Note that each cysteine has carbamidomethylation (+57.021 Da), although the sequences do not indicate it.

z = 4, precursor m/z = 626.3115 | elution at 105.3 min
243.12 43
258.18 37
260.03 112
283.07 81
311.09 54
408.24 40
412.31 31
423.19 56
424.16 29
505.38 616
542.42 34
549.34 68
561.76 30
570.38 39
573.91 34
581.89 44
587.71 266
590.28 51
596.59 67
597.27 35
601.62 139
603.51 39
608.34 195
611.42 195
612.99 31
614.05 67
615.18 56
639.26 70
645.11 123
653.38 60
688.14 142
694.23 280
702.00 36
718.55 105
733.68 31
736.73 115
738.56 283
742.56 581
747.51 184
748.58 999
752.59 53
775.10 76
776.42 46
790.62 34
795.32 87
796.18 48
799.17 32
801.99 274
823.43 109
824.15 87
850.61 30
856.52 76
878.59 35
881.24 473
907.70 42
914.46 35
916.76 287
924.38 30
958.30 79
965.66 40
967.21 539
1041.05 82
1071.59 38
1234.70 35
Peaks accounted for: 260.03 is b(2) or y(2), 423.19 is b(3), 505.38 is y(8)^2, 570.38 is b(4), 587.71 is y(15)^3, 603.51 is y(5), 645.11 is y(17)^3, 653.38 is b(5)-H2O, 688.14 is y(11)^2, 694.23 is y(18)^3, 718.55 is y(6), 738.56 is y(12)^2 or b(13)-H2O^2, 747.51 is b(13)^2, 748.58 is y(19)^3 or b(19)^3, 795.32 is y(13)^2, 801.99 is y(20)^3, 823.43 is y(14)^2, 881.24 is y(15)^2, 914.46 is b(8), 916.76 is y(16)^2, 967.21 is y(17)^2
Top candidate: VCYFTAN[Deamidated]GITHIDYKDTELLK
Confidence: 0.90
Modifications: deamidation on N7
Precursor error: +0.8 ppm
Intensity explained: 63%
Bonds covered: 11 of 20
Order not shown by the fragments: C2-Y3, I9-T10, H11-D13, Y14-K15, T17-K21

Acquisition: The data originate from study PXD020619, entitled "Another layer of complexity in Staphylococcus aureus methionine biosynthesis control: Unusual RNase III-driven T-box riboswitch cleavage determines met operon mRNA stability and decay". organism=Staphylococcus aureus subsp. aureus str. Newman. The digesting enzyme was trypsin. Fragmented using CID. Fragment tolerance: 0.5 m/z.